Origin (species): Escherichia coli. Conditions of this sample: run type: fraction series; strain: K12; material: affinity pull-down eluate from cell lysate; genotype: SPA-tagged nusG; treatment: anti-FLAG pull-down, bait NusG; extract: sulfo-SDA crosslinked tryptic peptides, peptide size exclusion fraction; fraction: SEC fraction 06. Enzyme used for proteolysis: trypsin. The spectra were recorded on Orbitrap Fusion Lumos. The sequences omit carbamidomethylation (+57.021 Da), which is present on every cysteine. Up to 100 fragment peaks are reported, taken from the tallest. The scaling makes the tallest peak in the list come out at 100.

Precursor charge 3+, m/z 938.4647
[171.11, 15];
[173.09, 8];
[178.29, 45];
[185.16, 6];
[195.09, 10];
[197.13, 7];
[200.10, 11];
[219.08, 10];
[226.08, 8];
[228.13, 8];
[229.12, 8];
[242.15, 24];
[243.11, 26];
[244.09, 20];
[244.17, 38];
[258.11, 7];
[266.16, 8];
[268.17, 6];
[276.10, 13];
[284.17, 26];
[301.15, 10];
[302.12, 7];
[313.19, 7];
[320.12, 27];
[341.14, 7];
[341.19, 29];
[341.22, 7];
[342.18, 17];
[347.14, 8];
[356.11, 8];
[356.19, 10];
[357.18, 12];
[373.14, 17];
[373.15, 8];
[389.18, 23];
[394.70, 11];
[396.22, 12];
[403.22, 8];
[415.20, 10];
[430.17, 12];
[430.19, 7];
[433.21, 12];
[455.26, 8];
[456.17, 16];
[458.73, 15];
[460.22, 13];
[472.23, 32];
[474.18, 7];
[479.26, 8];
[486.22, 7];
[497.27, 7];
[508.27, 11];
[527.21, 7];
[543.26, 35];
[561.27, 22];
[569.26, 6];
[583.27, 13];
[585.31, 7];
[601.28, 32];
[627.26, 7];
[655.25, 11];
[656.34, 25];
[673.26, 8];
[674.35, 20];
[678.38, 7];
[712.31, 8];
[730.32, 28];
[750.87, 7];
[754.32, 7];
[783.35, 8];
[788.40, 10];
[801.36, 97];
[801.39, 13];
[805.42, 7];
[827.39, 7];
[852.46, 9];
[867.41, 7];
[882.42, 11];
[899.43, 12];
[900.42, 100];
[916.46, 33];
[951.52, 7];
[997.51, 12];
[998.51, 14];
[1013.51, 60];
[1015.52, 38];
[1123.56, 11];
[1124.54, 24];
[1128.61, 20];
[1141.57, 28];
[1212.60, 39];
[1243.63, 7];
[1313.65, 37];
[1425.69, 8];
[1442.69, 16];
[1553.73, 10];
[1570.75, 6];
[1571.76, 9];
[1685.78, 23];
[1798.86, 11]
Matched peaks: 284.17 [y2]; 341.19 [y3]; 472.23 [y4]; 601.28 [y5]; 730.32 [y6]; 801.36 [y7]; 900.42 [y8]; 1013.51 [y9]; 1141.57 [y10]; 1212.60 [y11]; 1313.65 [y12]; 1442.69 [y13]; 1570.75 [y14]; 1685.78 [y15]; 1798.86 [y16]; 171.11 [b2]; 242.15 [b3]; 389.18 [b4]; 460.22 [b5]; 561.27 [b6]; 674.35 [b7]; 788.40 [b8]; 916.46 [b9]; 1015.52 [b10]; 1128.61 [b11]; 1243.63 [b12]; 266.16 [y2-H2O]; 583.27 [y5-H2O]; 712.31 [y6-H2O]; 783.35 [y7-H2O]; 882.42 [y8-H2O]; 1123.56 [y10-H2O]; 1124.54 [y10-NH3]; 1553.73 [y14-NH3]; 396.22 [b5-CH4SO]; 497.27 [b6-CH4SO]; 543.26 [b6-H2O]; 656.34 [b7-H2O]; 852.46 [b9-CH4SO]; 899.43 [b9-NH3]; 951.52 [b10-CH4SO]; 997.51 [b10-H2O]; 998.51 [b10-NH3]; 173.09 [internal AT]; 195.09 [internal GH]; 200.10 [internal AQ]; 219.08 [internal AM[Oxidation]]; 228.13 [internal IN]; 229.12 [internal ID]; 243.11 [internal NQ]; 244.09 [internal DQ]; 258.11 [internal QE]; 276.10 [internal GAM[Oxidation]]; 301.15 [internal TAQ]; 313.19 [internal AQL]; 341.22 [internal QVI]; 342.18 [internal NQV]; 347.14 [internal GAM[Oxidation]A]; 356.19 [internal INQ]; 357.18 [internal IDQ]; 373.14 [internal DQE]; 430.19 [internal QETA]; 433.21 [internal M[Oxidation]ATI]; 455.26 [internal INQV]; 474.18 [internal DQET]; 486.22 [internal IDQE]; 1571.76 [y14 M+1]
Leading candidate: LGAM[Oxidation]ATINQVIDQETAQLVAEEMGHK
How sure: very high, 99%
Close rivals: -
Modified residues: oxidation on M4 | Monoisotopic mass: 2812.3735 Da | Precursor error: -0.4 ppm | Bond coverage: 23 of 25 | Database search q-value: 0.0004 | Protein: Translation initiation factor IF-2 (infB, P0A706) | Protein positions: 339-364 | Organism: Escherichia coli | Observed mass: 2812.372 Da | Order not shown by the fragments: L1-G2, H25-K26